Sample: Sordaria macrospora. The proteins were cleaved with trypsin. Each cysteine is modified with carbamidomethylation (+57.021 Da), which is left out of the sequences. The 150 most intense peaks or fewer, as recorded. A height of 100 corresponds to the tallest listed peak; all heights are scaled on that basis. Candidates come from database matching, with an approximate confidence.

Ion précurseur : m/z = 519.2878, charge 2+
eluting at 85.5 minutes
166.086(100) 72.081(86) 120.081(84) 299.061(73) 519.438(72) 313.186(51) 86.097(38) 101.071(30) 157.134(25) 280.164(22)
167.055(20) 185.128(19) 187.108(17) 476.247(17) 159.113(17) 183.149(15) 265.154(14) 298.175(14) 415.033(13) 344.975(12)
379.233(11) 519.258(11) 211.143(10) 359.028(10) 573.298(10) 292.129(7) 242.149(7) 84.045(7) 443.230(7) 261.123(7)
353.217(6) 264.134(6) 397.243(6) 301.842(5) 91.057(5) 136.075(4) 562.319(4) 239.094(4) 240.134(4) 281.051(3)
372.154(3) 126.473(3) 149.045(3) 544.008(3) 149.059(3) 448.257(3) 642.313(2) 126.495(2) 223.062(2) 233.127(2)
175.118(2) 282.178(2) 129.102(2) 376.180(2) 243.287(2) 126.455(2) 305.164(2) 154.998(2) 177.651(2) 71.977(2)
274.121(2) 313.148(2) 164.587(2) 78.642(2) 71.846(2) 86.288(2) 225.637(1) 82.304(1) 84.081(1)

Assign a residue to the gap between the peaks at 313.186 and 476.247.
Gap 163.061: tyrosine (Y), residue mass 163.063.

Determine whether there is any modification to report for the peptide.
None to report.

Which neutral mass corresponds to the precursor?
1036.561 Da, found by subtracting 1.00728 from the m/z and multiplying the difference by 2.

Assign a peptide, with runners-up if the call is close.
ALQYPISVF [firm]

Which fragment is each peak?
* 166.086 = y1
* 265.154 = y2
* 562.319 = y5
* 185.128 = b2
* 313.186 = b3
* 476.247 = b4
* 573.298 = b5
* 157.134 = a2
* 448.257 = a4
* 159.113 = internal-SV-CO
* 183.149 = internal-PI-CO
* 187.108 = internal-SV
* 211.143 = internal-PI
* 233.127 = internal-YP-CO
* 242.149 = internal-LQ
* 261.123 = internal-YP
* 264.134 = internal-QY-CO
* 280.164 = internal-PIS-H2O
* 292.129 = internal-QY
* 298.175 = internal-PIS
* 397.243 = internal-PISV
* 72.081 = imm. V
* 84.045 = imm. Q-NH3
* 86.097 = imm. L/I
* 101.071 = imm. Q
* 120.081 = imm. F
* 136.075 = imm. Y